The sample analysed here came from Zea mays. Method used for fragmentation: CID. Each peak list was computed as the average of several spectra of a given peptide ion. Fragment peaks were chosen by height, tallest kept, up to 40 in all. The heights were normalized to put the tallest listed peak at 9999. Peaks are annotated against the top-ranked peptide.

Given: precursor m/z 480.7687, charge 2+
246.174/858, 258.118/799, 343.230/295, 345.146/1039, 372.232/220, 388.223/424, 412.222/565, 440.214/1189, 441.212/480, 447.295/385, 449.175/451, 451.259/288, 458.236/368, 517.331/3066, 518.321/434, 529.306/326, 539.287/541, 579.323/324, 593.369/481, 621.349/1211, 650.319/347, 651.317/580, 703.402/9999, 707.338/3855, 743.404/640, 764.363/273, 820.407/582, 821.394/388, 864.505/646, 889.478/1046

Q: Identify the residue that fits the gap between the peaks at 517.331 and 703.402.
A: Subtraction gives 186.071, which matches the residue mass of tryptophan (W) (186.079).

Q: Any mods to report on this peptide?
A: No, none.

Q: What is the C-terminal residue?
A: K, lysine.

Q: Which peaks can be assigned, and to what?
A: 703.402 y(6); 517.331 y(5); 889.478 y(7); 345.146 int. WAS; 246.174 y(2); 258.118 b(2); 458.236 int. WASL

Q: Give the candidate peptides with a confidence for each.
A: AWWASLVK
Assignment confidence: firm

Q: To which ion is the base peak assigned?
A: Ion: y(6). m/z: 703.402. Corresponds to the last 6 residues (WASLVK), charge 1+.

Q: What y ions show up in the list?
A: y2, y5, y6 and y7.

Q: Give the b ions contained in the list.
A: b2.